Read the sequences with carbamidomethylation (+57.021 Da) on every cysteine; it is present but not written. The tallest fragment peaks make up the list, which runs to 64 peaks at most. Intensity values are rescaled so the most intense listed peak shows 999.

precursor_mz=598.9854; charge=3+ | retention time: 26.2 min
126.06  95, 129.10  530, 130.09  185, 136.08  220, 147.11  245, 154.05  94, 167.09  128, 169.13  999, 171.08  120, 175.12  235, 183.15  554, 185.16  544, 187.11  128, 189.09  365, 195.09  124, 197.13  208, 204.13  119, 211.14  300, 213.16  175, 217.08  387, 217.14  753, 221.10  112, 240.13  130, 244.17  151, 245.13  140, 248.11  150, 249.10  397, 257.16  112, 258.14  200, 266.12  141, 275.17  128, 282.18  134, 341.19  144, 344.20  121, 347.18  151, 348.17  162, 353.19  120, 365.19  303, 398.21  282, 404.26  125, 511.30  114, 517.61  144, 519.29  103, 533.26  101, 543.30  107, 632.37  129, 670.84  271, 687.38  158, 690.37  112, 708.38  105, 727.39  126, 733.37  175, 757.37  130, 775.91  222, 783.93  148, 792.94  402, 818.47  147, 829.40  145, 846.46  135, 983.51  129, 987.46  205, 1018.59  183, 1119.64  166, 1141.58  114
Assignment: IMPLAQSAHLTVEEQK
Match confidence: almost certain
PTMs: none | Monoisotopic mass: 1793.9346 Da | Error: -0.1 ppm | Intensity explained: 29% | Bond coverage: 10 of 15 | Organism: Aliivibrio salmonicida | Observed mass: 1793.934 Da | Order not fixed by the main ion series: I1-M2, A5-Q6, S7-A8, T11-V12
Matched peaks: 217.14: a_2, 129.10: y_1-H2O, 670.84: y_12++, 147.11: y_1, 775.91: y_14++, 258.14: y_2-NH3, 130.09: y_1-NH3, 733.37: y_6, 517.61: y_14+++, 245.13: b_2, 846.46: y_7, 282.18: internal PLA, 983.51: y_8, 275.17: y_2, 727.39: y_13++, 1141.58: y_10, 257.16: y_2-H2O, 533.26: y_4
Looks chimeric with: VITGLGHTSLSVLDTKR (3+, m/z 599.68): 175.12: y_1, 213.16: b_2, 404.26: y_3, 519.29: y_4, 632.37: y_5, 818.47: y_7, 1018.59: y_9, 1119.64: y_10

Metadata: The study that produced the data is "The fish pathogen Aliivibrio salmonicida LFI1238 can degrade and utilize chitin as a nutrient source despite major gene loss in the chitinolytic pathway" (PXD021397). Source species: Aliivibrio salmonicida LFI1238. Sample details: strain: LFI1238; medium: minimal medium with 1% beta-chitin as sole carbon source; time: mid-exponential phase. Proteolysis: trypsin. Note that the data were acquired on Q Exactive with HCD fragmentation.